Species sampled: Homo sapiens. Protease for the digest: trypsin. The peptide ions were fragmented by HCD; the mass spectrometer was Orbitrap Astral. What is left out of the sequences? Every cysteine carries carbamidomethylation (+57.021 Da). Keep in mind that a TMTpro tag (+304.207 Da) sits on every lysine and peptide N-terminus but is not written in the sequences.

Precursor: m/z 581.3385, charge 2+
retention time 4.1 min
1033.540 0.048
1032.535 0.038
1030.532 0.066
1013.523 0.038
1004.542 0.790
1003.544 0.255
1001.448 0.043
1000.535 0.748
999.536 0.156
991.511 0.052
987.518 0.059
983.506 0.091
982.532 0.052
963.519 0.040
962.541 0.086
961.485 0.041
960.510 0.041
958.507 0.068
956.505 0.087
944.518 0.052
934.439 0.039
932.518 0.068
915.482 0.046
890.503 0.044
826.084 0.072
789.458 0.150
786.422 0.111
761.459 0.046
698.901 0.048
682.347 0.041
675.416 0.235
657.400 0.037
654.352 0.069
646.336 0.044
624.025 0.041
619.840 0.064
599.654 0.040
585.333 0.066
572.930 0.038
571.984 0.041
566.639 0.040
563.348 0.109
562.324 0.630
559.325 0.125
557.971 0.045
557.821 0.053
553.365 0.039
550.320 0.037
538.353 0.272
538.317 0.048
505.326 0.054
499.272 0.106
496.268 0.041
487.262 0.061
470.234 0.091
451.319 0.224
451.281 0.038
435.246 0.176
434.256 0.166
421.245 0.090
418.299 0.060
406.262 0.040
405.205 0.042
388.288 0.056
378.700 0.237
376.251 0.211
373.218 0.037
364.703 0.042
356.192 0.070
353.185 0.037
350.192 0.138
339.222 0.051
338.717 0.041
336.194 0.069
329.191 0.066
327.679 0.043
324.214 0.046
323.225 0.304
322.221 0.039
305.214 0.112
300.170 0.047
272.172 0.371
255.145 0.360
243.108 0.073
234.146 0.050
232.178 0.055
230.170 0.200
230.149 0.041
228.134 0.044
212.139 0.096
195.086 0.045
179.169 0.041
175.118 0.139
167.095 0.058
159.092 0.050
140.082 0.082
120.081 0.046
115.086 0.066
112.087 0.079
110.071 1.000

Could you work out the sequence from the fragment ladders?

The precursor, m/z 581.3385 with charge state 2+, has neutral mass 1160.662 Da.

y fragments, read from the C-terminus, starting with one water and one proton (19.018):
y1 175.118: +156.100 = R
y2 272.172: +97.054 = P
y3 373.218: +101.046 = T
y4 487.262: +114.044 = N
y6 786.422: +299.160 = a gap (could be L/I + W, in either order)
Difference between MH+ and the last y ion: 375.25 = A with the terminal +304.21

Beginning at a proton (1.007), read the b ions from the N-terminus:
b1 376.251: +375.244 = A with the terminal +304.21
b2 562.324: +186.073 = W
b3 675.416: +113.092 = L/I
b4 789.458: +114.042 = N
b5 890.503: +101.045 = T
Remaining mass between the last b ion and MH+ - H2O: 253.16 = a gap (could be P + R, in either order)

The matching sequence is AWINTPR, which has a calculated mass of 1160.663 Da. The steps do not tell L from I, so the letters chosen there are not shown by the ladders.

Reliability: 0.99
Fragment annotation: 112.09: imm. R-17; 159.09: imm. W; 175.12: y1; 255.15: y2-17; 272.17: y2; 305.21: intact tag; 356.19: y3-17; 373.22: y3; 376.25: b1; 470.23: y4-17; 487.26: y4; 562.32: b2; 657.40: b3-18; 675.42: b3; 761.46: a4; 786.42: y6; 789.46: b4; 890.50: b5